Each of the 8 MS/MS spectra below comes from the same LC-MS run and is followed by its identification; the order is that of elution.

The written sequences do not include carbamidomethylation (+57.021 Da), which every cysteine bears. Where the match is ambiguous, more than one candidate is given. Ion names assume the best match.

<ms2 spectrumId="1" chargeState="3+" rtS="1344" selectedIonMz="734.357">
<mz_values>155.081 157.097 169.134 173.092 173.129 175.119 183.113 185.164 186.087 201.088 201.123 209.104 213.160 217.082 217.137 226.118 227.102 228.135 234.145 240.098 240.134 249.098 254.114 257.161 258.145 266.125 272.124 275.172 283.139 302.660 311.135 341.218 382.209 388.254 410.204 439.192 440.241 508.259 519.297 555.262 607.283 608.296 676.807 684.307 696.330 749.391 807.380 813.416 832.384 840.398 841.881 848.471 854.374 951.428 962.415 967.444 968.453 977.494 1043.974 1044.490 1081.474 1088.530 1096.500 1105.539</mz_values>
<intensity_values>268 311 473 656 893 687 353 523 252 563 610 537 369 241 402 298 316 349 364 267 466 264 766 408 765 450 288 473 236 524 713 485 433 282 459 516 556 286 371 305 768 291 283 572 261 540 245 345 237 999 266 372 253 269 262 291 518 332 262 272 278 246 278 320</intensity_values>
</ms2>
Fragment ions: y2 275.172; y3 388.254; y4 519.297; y6 749.391; y8 977.494; y9 1105.539; y13++ 807.380; y17++ 1043.974; y17+++ 696.330; b2 201.123; b8 967.444; b11++ 676.807; y2-H2O 257.161; y2-NH3 258.145; y9-NH3 1088.530; y10-H2O++ 608.296; b2-H2O 183.113; b6-NH3 684.307; b14-H2O++ 832.384; a2 173.129; b8 isotope 968.453
Best candidate: ISEEKNEHQQEVTEMLQK with an M+1 precursor 0.99
Intensity explained: 32%; Protein match: Brefeldin A inhibited guanine (EmuJ_000708200, A0A068Y4W7); Species: Echinococcus multilocularis; Residues whose order the peaks leave open: E3-K5, N6-H8, T13-E14, Q17-K18

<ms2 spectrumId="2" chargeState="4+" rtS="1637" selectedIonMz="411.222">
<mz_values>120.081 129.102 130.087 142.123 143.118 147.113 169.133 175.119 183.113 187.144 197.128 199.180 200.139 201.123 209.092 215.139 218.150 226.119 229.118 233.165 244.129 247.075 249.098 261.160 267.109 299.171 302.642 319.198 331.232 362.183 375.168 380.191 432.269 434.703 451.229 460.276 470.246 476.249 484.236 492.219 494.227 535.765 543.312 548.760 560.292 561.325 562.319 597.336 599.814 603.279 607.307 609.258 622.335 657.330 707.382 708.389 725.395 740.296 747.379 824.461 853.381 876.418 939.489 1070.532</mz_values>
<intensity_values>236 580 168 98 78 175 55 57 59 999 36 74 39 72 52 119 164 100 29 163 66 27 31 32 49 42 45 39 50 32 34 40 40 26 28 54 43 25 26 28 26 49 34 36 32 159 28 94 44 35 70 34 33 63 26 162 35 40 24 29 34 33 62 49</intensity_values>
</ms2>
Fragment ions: y1 147.113; y2 218.150; y3 331.232; y4 460.276; y5 597.336; y5++ 299.171; y6 725.395; y7 824.461; y8 939.489; y8++ 470.246; y9 1070.532; y9++ 535.765; y10++ 599.814; y11++ 657.330; y12+++ 476.249; b2 215.139; y1-H2O 129.102; y1-NH3 130.087; y2-H2O 200.139; y2-NH3 201.123; y6-H2O 707.382; b2-H2O 197.128; a2 187.144; internal LD 229.118; internal DK 244.129; internal MD 247.075; internal HE-H2O 249.098; internal HE 267.109; internal HEI-H2O 362.183; internal DKM 375.168; internal HEI 380.191; internal HEIA 451.229; y6-H2O isotope 708.389
Best candidate: TILDKMDVQHEIAK with an M+1 precursor 0.99
Intensity explained: 66%; Protein match: T-complex protein 1 subunit epsilon (EmuJ_000717700, A0A068Y534); Species: Echinococcus multilocularis; Residues whose order the peaks leave open: T1-I2

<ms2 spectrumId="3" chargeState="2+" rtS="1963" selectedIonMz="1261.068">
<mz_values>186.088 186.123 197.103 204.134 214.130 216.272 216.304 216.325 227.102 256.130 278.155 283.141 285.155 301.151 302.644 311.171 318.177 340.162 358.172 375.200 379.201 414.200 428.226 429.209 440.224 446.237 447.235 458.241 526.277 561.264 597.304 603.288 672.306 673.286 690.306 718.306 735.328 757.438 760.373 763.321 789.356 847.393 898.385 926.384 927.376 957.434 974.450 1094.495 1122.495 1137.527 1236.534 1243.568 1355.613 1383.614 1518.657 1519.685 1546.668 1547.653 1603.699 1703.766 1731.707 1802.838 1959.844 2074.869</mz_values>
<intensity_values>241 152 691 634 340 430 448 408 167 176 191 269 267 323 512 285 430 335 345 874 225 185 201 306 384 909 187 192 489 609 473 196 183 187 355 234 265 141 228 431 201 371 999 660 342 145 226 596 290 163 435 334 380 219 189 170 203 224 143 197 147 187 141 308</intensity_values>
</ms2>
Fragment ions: y2 204.134; y3 318.177; y4 375.200; y5 446.237; y6 561.264; y7 690.306; y10 974.450; y11 1137.527; b2 214.130; b4 440.224; b5 603.288; b6 763.321; b7 926.384; b9 1122.495; b10 1236.534; b11 1383.614; b12 1546.668; b13 1603.699; b16 1959.844; b17 2074.869; y2-H2O 186.123; y3-NH3 301.151; y4-NH3 358.172; y5-NH3 429.209; y7-H2O 672.306; y7-NH3 673.286; y10-NH3 957.434; y15-NH3++ 789.356; b2-NH3 197.103; a6 735.328; a7 898.385; a11 1355.613; internal GQ 186.088; internal PE 227.102; internal GQV 285.155; internal PVN 311.171; internal GQVE 414.200; internal PVNF 458.241
Best candidate: GRPEYCYPVNFYGQVEDAGNGK with an M+1 precursor 0.99
Intensity explained: 64%; Residues whose order the peaks leave open: G1-R2, P3-E4, P8-V9, Q14-V15, G21-K22

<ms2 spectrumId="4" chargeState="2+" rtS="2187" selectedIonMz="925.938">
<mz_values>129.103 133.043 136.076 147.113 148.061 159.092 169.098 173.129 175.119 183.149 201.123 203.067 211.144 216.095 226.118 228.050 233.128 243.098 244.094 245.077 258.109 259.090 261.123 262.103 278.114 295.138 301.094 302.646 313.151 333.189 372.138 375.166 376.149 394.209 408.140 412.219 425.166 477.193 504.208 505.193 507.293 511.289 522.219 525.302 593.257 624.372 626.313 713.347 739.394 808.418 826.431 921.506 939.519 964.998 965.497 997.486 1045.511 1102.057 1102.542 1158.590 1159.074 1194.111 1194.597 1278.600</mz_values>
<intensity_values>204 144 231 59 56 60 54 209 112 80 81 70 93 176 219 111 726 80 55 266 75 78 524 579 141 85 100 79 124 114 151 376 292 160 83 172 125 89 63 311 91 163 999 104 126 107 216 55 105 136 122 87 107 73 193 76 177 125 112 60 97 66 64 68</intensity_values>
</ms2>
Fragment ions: y1 148.061; y2 262.103; y3 425.166; y4 522.219; y5 593.257; b2 211.144; b5 525.302; b6 624.372; b7 739.394; b8 826.431; b9 939.519; y2-H2O 244.094; y2-NH3 245.077; y3-NH3 408.140; y4-H2O 504.208; y4-NH3 505.193; b5-H2O 507.293; b8-H2O 808.418; b9-H2O 921.506; a2 183.149; internal PQS-H2O 295.138; internal PQS 313.151; internal PYN 375.166; internal PQSV 412.219; internal PQSVV 511.289; internal PQSVVD 626.313; imm. C(cam) 133.043; imm. Y 136.076
Best candidate: IPQSVVDSLCASAPYNE with an M+1 precursor 0.99
Intensity explained: 50%; Protein match: 3'(2'),5'-bisphosphate nucleotidase 1 (A0A068Y375); Species: Echinococcus multilocularis; Residues whose order the peaks leave open: I1-P2, Q3-V5, C10-S12

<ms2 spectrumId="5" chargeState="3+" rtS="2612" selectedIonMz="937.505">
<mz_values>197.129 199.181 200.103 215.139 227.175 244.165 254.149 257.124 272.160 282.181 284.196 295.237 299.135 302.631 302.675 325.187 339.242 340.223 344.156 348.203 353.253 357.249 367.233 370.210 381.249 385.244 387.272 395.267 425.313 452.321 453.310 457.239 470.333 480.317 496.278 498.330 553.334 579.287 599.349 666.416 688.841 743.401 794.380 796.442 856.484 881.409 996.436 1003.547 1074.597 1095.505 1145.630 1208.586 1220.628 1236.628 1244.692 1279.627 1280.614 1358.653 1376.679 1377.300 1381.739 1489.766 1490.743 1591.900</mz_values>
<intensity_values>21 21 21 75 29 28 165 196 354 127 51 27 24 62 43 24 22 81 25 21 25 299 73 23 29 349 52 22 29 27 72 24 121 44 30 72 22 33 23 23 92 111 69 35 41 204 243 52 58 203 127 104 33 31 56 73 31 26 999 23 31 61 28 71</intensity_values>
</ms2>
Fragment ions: y3 387.272; y5 599.349; y7 743.401; y8 856.484; y9 1003.547; y10 1074.597; y11 1145.630; y12 1244.692; y13 1381.739; y15 1591.900; y15++ 796.442; b3 257.124; b4 370.210; b5 457.239
Best candidate: GAQISSTTEAGLTPLHVAAFIGSPDLVR with an M+2 precursor 0.90
Intensity explained: 16%; Protein match: Ankyrin (A0A068Y9K1); Species: Echinococcus multilocularis; Residues whose order the peaks leave open: G1-Q3, S6-T13, P14-L15, G22-S23, P24-D25, L26-R28

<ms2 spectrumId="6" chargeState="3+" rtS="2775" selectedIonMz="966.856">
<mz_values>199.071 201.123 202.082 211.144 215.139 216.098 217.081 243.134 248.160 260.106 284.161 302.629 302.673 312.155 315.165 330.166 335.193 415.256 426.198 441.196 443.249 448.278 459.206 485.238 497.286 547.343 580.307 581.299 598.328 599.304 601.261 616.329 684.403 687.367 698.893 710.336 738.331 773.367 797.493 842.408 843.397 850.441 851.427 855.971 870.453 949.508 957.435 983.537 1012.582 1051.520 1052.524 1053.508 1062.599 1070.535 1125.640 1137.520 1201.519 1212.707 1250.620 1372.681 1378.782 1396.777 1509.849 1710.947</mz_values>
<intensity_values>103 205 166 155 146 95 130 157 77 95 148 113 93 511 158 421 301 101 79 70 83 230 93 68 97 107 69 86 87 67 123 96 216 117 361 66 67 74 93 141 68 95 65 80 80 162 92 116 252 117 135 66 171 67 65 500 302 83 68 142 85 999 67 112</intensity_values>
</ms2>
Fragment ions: y2 248.160; y3 335.193; y4 448.278; y5 547.343; y6 684.403; y7 797.493; y9 1012.582; y11 1212.707; y13 1396.777; y13++ 698.893; y14 1509.849; y16 1710.947; y16++ 855.971; b2 201.123; b3 330.166; b4 443.249; b7 773.367; y13-H2O 1378.782; b3-H2O 312.155; a4 415.256; internal SE-H2O 199.071; internal NS 202.082; internal LP 211.144; internal TI 215.139; internal SQ 216.098; internal SE 217.081; internal EI 243.134; internal NSL 315.165; internal SEIE 459.206
Best candidate: LSEIENSLSTISNLPSSLSQLHVISTK with an M+1 precursor 0.99
Intensity explained: 59%; Protein match: Exocyst complex component 3 (EmuJ_000970300, A0A068YBW3); Species: Echinococcus multilocularis; Residues whose order the peaks leave open: L1-S2, E5-S7, L8-I11, S12-N13, P15-S16, S17-L18, S19-Q20, T26-K27

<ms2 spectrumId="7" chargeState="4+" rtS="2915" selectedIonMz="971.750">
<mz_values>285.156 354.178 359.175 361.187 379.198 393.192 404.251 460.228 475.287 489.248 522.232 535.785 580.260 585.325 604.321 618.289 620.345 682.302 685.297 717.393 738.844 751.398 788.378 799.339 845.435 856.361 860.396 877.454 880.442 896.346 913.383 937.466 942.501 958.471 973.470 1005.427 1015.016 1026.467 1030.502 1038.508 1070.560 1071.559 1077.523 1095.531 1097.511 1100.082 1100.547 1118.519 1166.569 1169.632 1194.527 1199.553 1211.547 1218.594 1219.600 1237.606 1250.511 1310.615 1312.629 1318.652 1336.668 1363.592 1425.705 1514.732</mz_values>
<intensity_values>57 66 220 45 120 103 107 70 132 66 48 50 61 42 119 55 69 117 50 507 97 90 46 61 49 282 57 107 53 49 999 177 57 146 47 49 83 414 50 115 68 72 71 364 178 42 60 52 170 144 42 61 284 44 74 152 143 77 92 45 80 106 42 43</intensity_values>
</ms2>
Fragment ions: y3 393.192; y4 522.232; y5 685.297; y6 799.339; y7 856.361; y8 913.383; y9 1026.467; y10 1097.511; y11 1211.547; y12 1310.615; b21++ 1071.559; y11-NH3 1194.527; internal QVG 285.156; internal PQQ 354.178; internal FVN 361.187; internal PPPS 379.198
Best candidate: LLPPPSPGALPQQVGNKTDCALLGFVNAIGGNYESMR with an M+2 precursor 0.90
Intensity explained: 38%; Protein match: Calcium-transporting ATPase (EmuJ_001191500, A0A068XUQ1); Species: Echinococcus multilocularis; Residues whose order the peaks leave open: L1-A21, L22-F25, S35-R37

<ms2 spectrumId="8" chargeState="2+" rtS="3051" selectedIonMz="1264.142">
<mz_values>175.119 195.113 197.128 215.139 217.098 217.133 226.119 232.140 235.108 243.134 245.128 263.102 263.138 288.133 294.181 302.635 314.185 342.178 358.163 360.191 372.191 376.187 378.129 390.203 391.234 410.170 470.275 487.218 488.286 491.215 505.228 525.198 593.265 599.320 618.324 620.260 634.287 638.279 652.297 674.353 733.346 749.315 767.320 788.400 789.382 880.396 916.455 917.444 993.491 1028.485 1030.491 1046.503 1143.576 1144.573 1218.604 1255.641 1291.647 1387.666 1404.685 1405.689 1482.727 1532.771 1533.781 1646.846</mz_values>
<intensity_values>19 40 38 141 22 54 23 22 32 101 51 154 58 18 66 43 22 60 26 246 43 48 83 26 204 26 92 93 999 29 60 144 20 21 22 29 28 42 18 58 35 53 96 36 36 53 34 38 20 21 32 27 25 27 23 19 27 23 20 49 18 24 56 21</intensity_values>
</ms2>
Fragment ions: y2 294.181; y3 391.234; y4 488.286; y6 674.353; y7 788.400; y9 916.455; y10 1030.491; y11 1143.576; y13 1404.685; y14 1532.771; b2 243.134; b3 390.203; b4 505.228; b5 652.297; b6 767.320; b8 993.491; y4-H2O 470.275; y5-H2O 599.320; y13-NH3 1387.666; b3-H2O 372.191; b4-H2O 487.218; b5-H2O 634.287; b6-H2O 749.315; b10-NH3 1218.604; a2 215.139; internal PP 195.113; internal PF-CO 217.133; internal FD-CO 235.108; internal PF 245.128; internal FD 263.102; internal PPF 342.178; internal IFD 376.187; internal DFD 378.129; internal FDF 410.170; internal DFDL 491.215; internal FDFD 525.198; y11 isotope 1144.573; y13 isotope 1405.689; y14 isotope 1533.781
Best candidate: EIFDFDLIKNFLNGANGEPPFK with an M+2 precursor 0.85 or EIFDFDLIKN[+0.9840]FLNGANGEPPFK with an M+1 precursor 0.10
Intensity explained: 77%; Protein match: phosphoglucomutase (alpha-D-glucose-1,6-bisphosphate-dependent) (EmuJ_000943900, A0A068YB15); Species: Echinococcus multilocularis; Residues whose order the peaks leave open: E1-I2, N10-F11, G14-A15, G17-E18, F21-K22

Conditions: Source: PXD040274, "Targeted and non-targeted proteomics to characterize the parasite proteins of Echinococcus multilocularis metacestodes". The material is from Echinococcus multilocularis. The sample: material: metacestode vesicle tissue; method: nanoLC C18, Q Exactive, data-dependent label-free. Digestion of the proteins employed trypsin. Peptides were fragmented with HCD.